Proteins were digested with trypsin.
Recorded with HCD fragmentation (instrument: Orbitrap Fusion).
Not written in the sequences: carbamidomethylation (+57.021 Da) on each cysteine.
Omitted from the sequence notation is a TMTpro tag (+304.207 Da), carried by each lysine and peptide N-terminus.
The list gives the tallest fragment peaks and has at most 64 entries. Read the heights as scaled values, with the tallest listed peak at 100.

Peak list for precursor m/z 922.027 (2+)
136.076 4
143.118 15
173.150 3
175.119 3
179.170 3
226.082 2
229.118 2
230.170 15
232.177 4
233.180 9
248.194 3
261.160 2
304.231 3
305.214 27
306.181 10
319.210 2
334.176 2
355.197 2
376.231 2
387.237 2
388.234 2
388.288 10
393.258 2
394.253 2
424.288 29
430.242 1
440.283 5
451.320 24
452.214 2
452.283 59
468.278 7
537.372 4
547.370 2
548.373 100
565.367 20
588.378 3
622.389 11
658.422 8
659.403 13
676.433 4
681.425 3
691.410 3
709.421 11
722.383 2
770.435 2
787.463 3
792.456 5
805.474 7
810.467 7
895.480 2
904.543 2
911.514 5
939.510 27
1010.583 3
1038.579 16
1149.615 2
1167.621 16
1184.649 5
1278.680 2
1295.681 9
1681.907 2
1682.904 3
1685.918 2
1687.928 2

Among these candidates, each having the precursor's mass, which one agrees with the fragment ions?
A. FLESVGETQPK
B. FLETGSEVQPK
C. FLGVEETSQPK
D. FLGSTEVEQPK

The answer is FLGSTEVEQPK, option D. In terms of matched b and y ions, the counts are 8 for A, 10 for B, 9 for C and 15 for D.

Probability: 99%
Ion assignments:
- int EV, 229.118
- whole tag, 305.214
- a1, 424.288
- y1, 451.320
- b1, 452.283
- a2, 537.372
- y2, 548.373
- b2, 565.367
- b3, 622.389
- y3-H2O, 658.422
- y3-NH3, 659.403
- y3, 676.433
- a4, 681.425
- b4-H2O, 691.410
- b4, 709.421
- y4-H2O, 787.463
- b5-H2O, 792.456
- y4, 805.474
- b5, 810.467
- y5, 904.543
- a6, 911.514
- b6, 939.510
- a7, 1010.583
- b7, 1038.579
- b8-H2O, 1149.615
- b8, 1167.621
- y9, 1278.680
- b9, 1295.681